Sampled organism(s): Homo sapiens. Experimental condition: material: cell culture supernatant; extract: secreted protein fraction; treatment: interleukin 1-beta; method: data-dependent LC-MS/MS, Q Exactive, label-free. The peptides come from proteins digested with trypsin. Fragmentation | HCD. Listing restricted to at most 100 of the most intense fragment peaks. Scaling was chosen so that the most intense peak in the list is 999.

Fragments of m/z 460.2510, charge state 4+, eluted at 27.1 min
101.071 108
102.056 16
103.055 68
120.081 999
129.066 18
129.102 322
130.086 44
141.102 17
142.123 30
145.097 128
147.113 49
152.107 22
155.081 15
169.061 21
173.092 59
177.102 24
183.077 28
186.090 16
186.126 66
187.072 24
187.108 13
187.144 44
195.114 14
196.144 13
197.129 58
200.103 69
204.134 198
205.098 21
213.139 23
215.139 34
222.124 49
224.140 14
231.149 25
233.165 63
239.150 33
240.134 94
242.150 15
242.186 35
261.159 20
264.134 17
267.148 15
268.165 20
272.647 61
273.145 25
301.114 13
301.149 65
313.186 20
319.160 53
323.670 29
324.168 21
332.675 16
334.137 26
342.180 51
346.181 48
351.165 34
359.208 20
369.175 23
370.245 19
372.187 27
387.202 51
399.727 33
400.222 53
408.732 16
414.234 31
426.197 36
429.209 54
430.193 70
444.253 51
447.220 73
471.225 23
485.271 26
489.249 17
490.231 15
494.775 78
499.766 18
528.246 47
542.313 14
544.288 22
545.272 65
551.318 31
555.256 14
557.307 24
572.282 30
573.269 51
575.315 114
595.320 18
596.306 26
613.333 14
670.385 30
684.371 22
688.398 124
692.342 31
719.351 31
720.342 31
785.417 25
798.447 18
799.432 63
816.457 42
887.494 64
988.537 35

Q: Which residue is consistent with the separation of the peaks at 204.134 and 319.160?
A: Difference 115.026, in line with aspartate (D) (residue mass 115.027).

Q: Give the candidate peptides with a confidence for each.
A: QKEGFFLTAQLKQDGK
Confidence in the match: high
Alternative assignments: none in contention

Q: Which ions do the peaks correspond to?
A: y1 = 147.11 | y2 = 204.13 | y3 = 319.16 | y4 = 447.22 | y5 = 575.32 | y6 = 688.40 | y7 = 816.46 | y7++ = 408.73 | y8 = 887.49 | y8++ = 444.25 | y9 = 988.54 | y9++ = 494.78 | y10++ = 551.32 | y1-H2O = 129.10 | y1-NH3 = 130.09 | y2-NH3 = 187.11 | y3-H2O = 301.15 | y4-H2O = 429.21 | y4-NH3 = 430.19 | y5-H2O = 557.31 | y6-H2O = 670.39 | y7-H2O = 798.45 | y7-NH3 = 799.43 | y7-H2O++ = 399.73 | y7-NH3++ = 400.22 | y10-H2O++ = 542.31 | b2-H2O = 239.15 | b2-NH3 = 240.13 | b2-H2O++ = 120.08 | b3-NH3 = 369.18 | b4-NH3 = 426.20 | b5-H2O = 572.28 | b5-NH3 = 573.27 | b6-H2O = 719.35 | b6-NH3 = 720.34 | a1 = 101.07 | precursor+++ = 613.33 | int. TA-CO = 145.10 | int. TA-H2O = 155.08 | int. EG-H2O = 169.06 | int. TA = 173.09 | int. GF-CO = 177.10 | int. EG = 187.07 | int. LT-CO = 187.14 | int. LT-H2O = 197.13 | int. AQ = 200.10 | int. GF = 205.10 | int. LT = 215.14 | int. FL-CO = 233.17 | int. QL = 242.15 | int. LK = 242.19 | int. FL = 261.16 | int. QDG = 301.11 | int. AQL = 313.19 | int. EGF = 334.14 | int. QLK = 370.25 | int. KQD = 372.19 | int. LTAQ = 414.23 | int. LKQD = 485.27 | immonium E = 102.06

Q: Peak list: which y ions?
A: y1, y2, y3, y4, y5, y6, y7, y8, y9 and y10.

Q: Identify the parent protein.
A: Thrombospondin-2 (THBS2, P35442), residues 80 to 95.